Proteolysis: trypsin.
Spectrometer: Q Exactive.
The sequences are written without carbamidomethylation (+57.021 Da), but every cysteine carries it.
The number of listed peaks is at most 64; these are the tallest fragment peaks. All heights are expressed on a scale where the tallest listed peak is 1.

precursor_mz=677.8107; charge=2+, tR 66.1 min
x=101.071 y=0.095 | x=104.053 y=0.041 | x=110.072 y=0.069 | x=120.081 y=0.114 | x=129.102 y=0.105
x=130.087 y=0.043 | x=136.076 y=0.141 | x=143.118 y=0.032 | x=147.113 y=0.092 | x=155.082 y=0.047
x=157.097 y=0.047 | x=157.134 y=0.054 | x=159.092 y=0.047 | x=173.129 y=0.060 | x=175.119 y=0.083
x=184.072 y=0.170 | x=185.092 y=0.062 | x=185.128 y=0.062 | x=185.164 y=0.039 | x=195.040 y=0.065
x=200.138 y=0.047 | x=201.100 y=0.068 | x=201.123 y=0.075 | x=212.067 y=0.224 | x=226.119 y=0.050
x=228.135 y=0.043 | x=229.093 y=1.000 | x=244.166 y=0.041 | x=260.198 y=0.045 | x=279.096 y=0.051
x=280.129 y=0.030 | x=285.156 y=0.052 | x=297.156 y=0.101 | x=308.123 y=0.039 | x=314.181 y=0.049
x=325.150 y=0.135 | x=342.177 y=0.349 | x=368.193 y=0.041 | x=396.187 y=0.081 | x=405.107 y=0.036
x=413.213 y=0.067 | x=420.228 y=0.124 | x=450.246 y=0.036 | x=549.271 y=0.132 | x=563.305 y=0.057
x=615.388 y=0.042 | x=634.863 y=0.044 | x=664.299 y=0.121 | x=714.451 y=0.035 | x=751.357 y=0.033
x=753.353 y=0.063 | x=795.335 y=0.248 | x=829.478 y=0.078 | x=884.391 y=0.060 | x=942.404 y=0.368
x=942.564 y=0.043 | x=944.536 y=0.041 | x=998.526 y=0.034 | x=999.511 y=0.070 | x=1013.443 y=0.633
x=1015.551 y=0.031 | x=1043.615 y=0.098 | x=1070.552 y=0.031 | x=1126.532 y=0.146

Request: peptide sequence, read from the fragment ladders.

The precursor, m/z 677.8107 with charge state 2+, has neutral mass 1353.607 Da.

y series, read from the C-terminus, starting from water plus a proton (19.018):
y1 147.113: +128.095 = K
y2 260.198: +113.085 = L/I
y3 420.228: +160.030 = C(+57.02)
y4 549.271: +129.043 = E
y5 664.299: +115.028 = D
y6 795.335: +131.036 = M
y7 942.404: +147.069 = F
y8 1013.443: +71.039 = A
y9 1126.532: +113.089 = L/I
The last y ion falls 228.08 short of MH+, which corresponds to a gap that may be M + P, or N + N (this step gives no order)

b-ion ladder, read starting at the N-terminus, from a single proton (1.007):
b2 229.093: +228.086 = a gap that may be M + P, or N + N (this step gives no order)
b3 342.177: +113.084 = L/I
b4 413.213: +71.036 = A

Together the steps give [228.086]LAFMDECLK, with each open stretch written as its mass. Mass does not tell L from I, so L stands for either.

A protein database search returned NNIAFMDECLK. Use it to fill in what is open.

NN accounts for the 228.086 gap (calc. 228.086).
Its calculated mass is 1353.606 Da, and the precursor gives 1353.607.

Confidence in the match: 0.99
Fragment assignments: b2 = 229.093, y8 = 1013.443, y7 = 942.404, b3 = 342.177, y6 = 795.335, b2-NH3 = 212.067, y9 = 1126.532, b3-NH3 = 325.150, y4 = 549.271, y3 = 420.228, y5 = 664.299, imm(F) = 120.081, y1-H2O = 129.102, y1 = 147.113, b4-NH3 = 396.187, a2 = 201.100, b4 = 413.213, int(IA) = 185.128, int(IA-CO) = 157.134, a3 = 314.181, int(NI-CO) = 200.138, y2 = 260.198, int(NI) = 228.135, y1-NH3 = 130.087, imm(M) = 104.053, int(DEC) = 405.107